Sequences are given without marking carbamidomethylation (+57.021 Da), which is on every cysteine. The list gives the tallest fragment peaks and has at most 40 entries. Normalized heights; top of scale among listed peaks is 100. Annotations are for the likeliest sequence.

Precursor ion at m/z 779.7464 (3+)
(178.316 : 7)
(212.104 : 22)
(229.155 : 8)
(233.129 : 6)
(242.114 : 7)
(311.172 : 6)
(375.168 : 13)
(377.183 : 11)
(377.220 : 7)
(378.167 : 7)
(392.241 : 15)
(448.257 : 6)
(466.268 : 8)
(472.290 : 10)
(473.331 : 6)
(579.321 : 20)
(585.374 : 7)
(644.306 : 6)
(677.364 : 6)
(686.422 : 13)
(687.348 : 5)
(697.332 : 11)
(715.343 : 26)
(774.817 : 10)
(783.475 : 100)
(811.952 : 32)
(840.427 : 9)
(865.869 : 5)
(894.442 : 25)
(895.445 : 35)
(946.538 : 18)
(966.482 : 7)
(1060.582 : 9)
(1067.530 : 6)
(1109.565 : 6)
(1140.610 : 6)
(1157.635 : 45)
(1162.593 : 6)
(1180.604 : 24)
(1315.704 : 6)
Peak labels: 229.16 y2+ | 472.29 y4+ | 585.37 y5+ | 686.42 y6+ | 783.48 y7+ | 392.24 y7++ | 946.54 y8+ | 1060.58 y9+ | 1157.64 y10+ | 579.32 y10++ | 1315.70 y12+ | 811.95 y15++ | 242.11 b3+ | 644.31 b7+ | 715.34 b8+ | 1109.57 b12+ | 1180.60 b13+ | 1140.61 y10-NH3+ | 697.33 b8-H2O+ | 1162.59 b13-H2O+ | 687.35 a8+ | 212.10 internal PN | 311.17 internal PAAA | 375.17 internal PNY | 466.27 internal PPLSA
Proposed peptides:
* SGPYPAAAPPLSAPNYPTISRPL	confident, 99%
Modified residues: none
Precursor error: +0.4 ppm
Intensity explained: 74%
Bonds covered: 13 of 22
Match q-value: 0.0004
From protein: Fibulin-5 (FBLN5, Q9UBX5)
Protein positions: 89-111
Measured neutral mass: 2336.217 Da

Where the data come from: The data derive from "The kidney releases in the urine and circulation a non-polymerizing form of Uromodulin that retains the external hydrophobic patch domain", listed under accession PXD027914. Sample from Homo sapiens. The sample: method: Orbitrap Fusion Lumos, chymotrypsin digest, EThcD. Protease used: chymotrypsin. The peptide ions were fragmented by HCD.